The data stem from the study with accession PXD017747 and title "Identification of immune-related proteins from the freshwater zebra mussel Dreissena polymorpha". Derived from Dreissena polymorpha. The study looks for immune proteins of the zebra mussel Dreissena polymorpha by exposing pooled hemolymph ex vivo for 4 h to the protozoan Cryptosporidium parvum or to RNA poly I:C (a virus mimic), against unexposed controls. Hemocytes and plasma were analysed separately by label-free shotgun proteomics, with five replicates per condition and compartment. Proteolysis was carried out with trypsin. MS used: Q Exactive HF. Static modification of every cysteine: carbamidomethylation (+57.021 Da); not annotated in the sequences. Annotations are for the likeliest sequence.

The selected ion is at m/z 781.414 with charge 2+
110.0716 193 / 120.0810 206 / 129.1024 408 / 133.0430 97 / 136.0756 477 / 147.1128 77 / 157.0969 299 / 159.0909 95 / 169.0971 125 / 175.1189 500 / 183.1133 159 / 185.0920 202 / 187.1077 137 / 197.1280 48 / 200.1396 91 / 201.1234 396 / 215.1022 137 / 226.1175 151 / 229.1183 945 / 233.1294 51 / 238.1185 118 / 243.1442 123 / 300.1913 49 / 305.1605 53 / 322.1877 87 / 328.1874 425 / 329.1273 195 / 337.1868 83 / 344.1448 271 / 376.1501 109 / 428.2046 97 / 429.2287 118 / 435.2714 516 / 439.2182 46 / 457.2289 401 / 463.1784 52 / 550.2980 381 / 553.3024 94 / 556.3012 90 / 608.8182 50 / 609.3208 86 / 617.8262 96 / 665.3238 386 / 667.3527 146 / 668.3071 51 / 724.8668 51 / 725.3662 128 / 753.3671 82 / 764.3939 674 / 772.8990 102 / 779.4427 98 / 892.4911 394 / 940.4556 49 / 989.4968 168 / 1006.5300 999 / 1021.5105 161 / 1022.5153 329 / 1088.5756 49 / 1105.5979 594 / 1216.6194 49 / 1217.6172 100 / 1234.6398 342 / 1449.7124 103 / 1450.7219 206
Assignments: 175.1189 is y1 +R; 322.1877 is y2 +F; 435.2714 is y3 +L; 550.2980 is y4 +D; 665.3238 is y5 +D; 764.3939 is y6 +V; 892.4911 is y7 +K; 1006.5300 is y8 +N; 1105.5979 is y9 +V; 553.3024 is y9++; 1234.6398 is y10 +E; 617.8262 is y10++; 667.3527 is y11++ +V; 724.8668 is y12++ +D; 229.1183 is b2 +LD; 328.1874 is b3 +V; 457.2289 is b4 +E; 556.3012 is b5 +V; 305.1605 is y2-NH3; 989.4968 is y8-NH3; 1088.5756 is y9-NH3; 1216.6194 is y10-H2O; 1217.6172 is y10-NH3; 608.8182 is y10-H2O++; 439.2182 is b4-H2O; 201.1234 is a2; 300.1913 is a3; 772.8990 is parent-NH3++; 187.1077 is DV-CO internal; 215.1022 is DV internal; 243.1442 is NK internal; 344.1448 is DVE internal; 120.0810 is Imm-F
Ranking:
  LDVEVNKVDDLFR (confidence 0.99)
Chemical formula: C69H112N18O23
Monoisotopic mass: 1560.8148 Da
Share of listed intensity explained: 67%
Bonds covered: 12 of 12
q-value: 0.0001
Protein match: SUEL-type lectin domain-containing protein (DPMN_096339, A0A9D4L9P8)
Location: 247-259
Organism: Dreissena polymorpha
Neutral mass: 1560.813 Da
Stretches of unproven order: none